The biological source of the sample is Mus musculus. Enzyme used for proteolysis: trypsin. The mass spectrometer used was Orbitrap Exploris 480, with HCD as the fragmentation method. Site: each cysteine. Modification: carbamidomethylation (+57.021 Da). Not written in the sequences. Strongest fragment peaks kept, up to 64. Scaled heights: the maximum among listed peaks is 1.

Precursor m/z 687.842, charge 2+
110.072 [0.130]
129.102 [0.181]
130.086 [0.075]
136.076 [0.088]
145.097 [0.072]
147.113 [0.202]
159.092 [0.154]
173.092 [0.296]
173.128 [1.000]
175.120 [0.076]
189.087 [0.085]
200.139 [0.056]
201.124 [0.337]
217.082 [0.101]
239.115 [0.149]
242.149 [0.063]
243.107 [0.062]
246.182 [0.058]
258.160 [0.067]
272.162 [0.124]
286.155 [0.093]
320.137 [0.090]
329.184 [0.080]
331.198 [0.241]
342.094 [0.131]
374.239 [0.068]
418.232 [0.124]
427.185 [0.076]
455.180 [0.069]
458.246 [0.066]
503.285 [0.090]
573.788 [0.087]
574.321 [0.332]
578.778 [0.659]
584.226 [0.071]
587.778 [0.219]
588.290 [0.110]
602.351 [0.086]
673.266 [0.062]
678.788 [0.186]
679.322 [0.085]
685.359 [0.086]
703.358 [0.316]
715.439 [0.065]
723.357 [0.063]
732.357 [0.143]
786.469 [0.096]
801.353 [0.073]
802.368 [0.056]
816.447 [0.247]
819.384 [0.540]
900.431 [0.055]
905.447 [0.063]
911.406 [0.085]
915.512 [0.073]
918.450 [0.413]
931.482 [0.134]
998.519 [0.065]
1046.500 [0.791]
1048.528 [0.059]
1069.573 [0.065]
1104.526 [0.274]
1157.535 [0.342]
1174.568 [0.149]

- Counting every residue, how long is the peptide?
  It has 12 residues.

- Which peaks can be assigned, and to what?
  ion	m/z
y1 +K	147.113
y2 +V	246.182
y3 +Q	374.239
y4 +E	503.285
y5 +A	574.321
y6 +E	703.358
y7 +L	816.447
y8 +D	931.482
y9 +N[Deamidated]	1046.500
y10 +Q	1174.568
y10++	587.778
b2 +SL	201.124
b3 +Q	329.184
b7	801.353
y1-H2O	129.102
y1-NH3	130.086
y6-H2O	685.359
y10-NH3	1157.535
y10-H2O++	578.778
b4-NH3	427.185
a2	173.128
prec-NH3++	679.322
internal-LQ	242.149

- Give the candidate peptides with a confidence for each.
  SLQN[Deamidated]DLEAEQVK (confidence 0.99)

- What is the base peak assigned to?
  The ion a2 accounts for m/z 173.128: the first 2 residues (SL), charge 1+, minus CO.

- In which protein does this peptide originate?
  Utrophin (Utrn, E9Q6R7), residues 465 to 476.

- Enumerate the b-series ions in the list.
  b2, b3 and b7.

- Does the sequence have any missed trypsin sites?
  No, none.